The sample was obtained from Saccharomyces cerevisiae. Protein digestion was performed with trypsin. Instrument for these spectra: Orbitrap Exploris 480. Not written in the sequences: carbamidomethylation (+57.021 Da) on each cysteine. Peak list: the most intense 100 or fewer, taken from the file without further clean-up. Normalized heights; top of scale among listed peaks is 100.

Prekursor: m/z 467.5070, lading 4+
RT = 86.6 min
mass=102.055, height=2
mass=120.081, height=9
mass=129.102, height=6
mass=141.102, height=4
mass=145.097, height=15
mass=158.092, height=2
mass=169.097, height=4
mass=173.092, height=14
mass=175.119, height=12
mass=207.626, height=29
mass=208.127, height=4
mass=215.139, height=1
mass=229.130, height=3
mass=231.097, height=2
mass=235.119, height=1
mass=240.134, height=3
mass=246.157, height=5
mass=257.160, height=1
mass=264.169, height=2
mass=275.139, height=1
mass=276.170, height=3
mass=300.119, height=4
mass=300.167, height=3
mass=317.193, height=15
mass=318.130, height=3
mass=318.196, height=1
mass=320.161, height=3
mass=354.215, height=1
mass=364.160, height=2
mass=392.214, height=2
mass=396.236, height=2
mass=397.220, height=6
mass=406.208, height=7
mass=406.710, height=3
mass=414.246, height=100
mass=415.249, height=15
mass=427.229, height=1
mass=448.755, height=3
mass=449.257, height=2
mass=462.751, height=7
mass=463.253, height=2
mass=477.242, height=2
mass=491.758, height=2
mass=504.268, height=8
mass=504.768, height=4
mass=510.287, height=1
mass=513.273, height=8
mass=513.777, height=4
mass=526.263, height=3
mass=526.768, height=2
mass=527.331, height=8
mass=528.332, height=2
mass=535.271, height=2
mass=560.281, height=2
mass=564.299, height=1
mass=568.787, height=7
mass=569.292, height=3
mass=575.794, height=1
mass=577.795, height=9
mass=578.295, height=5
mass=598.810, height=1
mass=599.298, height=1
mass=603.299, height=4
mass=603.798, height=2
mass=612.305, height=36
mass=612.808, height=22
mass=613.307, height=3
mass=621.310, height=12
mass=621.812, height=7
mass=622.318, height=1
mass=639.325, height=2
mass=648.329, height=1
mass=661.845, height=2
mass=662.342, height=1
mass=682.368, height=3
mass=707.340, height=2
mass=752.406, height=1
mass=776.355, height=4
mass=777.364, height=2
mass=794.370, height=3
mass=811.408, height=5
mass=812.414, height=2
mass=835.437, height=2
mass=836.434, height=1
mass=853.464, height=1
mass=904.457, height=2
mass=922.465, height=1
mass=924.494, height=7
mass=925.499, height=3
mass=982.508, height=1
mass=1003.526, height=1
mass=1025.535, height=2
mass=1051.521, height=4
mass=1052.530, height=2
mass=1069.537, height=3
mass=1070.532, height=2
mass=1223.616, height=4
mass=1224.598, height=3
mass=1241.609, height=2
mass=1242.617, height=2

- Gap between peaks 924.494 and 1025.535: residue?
  Taking the difference yields 101.041, in agreement with threonine (T), residue mass 101.048.

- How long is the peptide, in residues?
  The peptide has 17 residues.

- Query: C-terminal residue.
  R = arginine.

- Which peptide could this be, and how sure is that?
  1. TAFKPHELTESVLPAAR, 0.99

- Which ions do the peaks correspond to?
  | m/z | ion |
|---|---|
| 102.055 | Imm-E |
| 120.081 | Imm-F |
| 141.102 | int PA-CO |
| 145.097 | a2 |
| 158.092 | y1-NH3 |
| 169.097 | int PA |
| 173.092 | b2 |
| 175.119 | y1 |
| 207.626 | y4 2+ |
| 208.127 | y4 2+ isotope |
| 215.139 | int LT |
| 229.130 | y2-NH3 |
| 231.097 | int TE |
| 235.119 | int PH |
| 240.134 | int PAA |
| 246.157 | y2 |
| 264.169 | y5 2+ |
| 276.170 | int FK |
| 300.119 | int TES-H2O |
| 300.167 | y3-NH3 |
| 317.193 | y3 |
| 318.130 | int TES |
| 318.196 | y3 isotope |
| 320.161 | b3 |
| 364.160 | int PHE |
| 396.236 | y4-H2O |
| 397.220 | y4-NH3 |
| 406.208 | b7 2+ |
| 406.710 | b7 2+ isotope |
| 414.246 | y4 |
| 415.249 | y4 isotope |
| 462.751 | b8 2+ |
| 463.253 | b8 2+ isotope |
| 477.242 | int PHEL |
| 504.268 | b9-H2O 2+ |
| 504.768 | b9-H2O 2+ isotope |
| 513.273 | b9 2+ |
| 513.777 | b9 2+ isotope |
| 527.331 | y5 |
| 528.332 | y5 isotope |
| 568.787 | b10-H2O 2+ |
| 569.292 | b10-H2O 2+ isotope |
| 577.795 | b10 2+ |
| 578.295 | int PHELT |
| 612.305 | b11-H2O 2+ |
| 612.808 | b11-H2O 2+ isotope |
| 613.307 | b11-H2O 2+ 2nd isotope |
| 621.310 | b11 2+ |
| 621.812 | b11 2+ isotope |
| 622.318 | b11 2+ 2nd isotope |
| 682.368 | b6 |
| 707.340 | int PHELTE |
| 811.408 | b7 |
| 812.414 | b7 isotope |
| 924.494 | b8 |
| 925.499 | b8 isotope |
| 1025.535 | b9 |
| 1223.616 | b11-H2O |
| 1224.598 | b11-NH3 |
| 1241.609 | b11 |
| 1242.617 | b11 isotope |

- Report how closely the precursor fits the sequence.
  theoretical_mz=467.5073; error=-0.6 ppm.

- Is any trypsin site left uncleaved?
  The peptide contains none.